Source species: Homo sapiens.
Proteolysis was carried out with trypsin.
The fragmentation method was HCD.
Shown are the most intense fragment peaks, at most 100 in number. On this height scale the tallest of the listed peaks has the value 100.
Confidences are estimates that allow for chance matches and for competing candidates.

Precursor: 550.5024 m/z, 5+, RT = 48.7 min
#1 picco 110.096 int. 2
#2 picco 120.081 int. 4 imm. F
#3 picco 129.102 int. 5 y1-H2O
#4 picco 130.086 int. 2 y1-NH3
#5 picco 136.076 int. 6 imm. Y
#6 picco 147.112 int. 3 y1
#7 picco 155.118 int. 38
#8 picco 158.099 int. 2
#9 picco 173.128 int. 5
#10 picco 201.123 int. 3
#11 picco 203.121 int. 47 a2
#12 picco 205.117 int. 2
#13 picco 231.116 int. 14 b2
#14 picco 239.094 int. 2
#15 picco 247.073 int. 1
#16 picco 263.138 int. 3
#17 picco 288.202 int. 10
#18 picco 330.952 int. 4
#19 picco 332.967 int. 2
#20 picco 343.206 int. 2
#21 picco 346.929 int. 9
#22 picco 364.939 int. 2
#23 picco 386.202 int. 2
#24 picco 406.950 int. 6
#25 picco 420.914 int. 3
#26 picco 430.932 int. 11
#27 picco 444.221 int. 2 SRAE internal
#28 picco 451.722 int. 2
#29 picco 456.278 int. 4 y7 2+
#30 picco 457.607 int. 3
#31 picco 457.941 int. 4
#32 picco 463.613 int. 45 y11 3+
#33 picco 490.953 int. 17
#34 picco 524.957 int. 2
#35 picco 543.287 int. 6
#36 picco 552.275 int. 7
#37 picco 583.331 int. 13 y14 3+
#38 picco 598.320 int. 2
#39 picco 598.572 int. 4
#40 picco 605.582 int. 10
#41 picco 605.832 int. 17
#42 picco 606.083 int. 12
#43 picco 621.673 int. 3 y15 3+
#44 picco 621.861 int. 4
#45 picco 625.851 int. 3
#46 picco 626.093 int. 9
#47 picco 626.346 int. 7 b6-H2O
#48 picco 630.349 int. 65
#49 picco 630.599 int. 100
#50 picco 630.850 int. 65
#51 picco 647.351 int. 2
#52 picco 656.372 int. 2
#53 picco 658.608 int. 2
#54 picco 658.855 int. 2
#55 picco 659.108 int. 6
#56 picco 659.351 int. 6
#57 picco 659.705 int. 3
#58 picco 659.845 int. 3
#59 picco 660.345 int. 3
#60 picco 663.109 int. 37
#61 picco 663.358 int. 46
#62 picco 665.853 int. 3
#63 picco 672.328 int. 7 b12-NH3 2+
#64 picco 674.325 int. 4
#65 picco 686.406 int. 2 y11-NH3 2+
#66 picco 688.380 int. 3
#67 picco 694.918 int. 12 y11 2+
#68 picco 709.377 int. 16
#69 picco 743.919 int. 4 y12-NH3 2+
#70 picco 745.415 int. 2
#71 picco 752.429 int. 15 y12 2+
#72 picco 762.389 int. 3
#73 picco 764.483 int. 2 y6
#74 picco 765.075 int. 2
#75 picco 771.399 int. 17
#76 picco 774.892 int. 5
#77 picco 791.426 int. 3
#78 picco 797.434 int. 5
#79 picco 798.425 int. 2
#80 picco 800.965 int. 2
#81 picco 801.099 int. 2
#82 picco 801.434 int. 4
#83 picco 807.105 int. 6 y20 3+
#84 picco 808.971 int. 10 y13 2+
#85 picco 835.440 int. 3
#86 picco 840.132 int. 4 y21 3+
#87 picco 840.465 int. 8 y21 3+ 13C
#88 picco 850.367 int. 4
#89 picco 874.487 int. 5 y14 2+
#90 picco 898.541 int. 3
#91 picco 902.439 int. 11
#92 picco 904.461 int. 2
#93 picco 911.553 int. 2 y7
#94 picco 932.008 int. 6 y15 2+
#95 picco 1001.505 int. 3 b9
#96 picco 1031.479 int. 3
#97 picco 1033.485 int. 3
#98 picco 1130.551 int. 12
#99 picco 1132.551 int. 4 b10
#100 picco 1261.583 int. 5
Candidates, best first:
1. VMVSRAEIDMLDIRAHFKRLYGK: 0.90
Modifications: none
Chemical formula: C122H202N36O32S2
Mass error: +1.0 ppm